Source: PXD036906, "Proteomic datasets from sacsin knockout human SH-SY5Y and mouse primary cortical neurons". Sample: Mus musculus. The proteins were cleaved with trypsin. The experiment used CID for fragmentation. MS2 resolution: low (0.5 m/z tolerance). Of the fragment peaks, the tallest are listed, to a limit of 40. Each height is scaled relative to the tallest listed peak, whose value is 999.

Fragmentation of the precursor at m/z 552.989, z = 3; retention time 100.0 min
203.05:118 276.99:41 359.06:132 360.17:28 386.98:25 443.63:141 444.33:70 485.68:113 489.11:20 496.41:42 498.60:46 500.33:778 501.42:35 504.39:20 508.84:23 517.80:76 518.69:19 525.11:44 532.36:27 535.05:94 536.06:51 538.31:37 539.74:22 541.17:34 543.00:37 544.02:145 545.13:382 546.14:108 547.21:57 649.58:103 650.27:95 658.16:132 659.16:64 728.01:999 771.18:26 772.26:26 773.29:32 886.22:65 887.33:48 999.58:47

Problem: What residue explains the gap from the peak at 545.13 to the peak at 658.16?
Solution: The gap is 113.03, which matches leucine or isoleucine (L/I), residue mass 113.08.

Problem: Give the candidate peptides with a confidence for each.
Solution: [TMT6plex]-AEITELILWRPS - 99%

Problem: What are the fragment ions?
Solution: 203.05 y2 | 359.06 y3 | 545.13 y4 | 658.16 y5 | 771.18 y6 | 773.29 b5 | 886.22 b6 | 443.63 b6^2+ | 999.58 b7 | 500.33 b7^2+ | 649.58 b9^2+ | 728.01 b10^2+ | 525.11 b3-H2O | 360.17 y3 isotope | 546.14 y4 isotope | 659.16 y5 isotope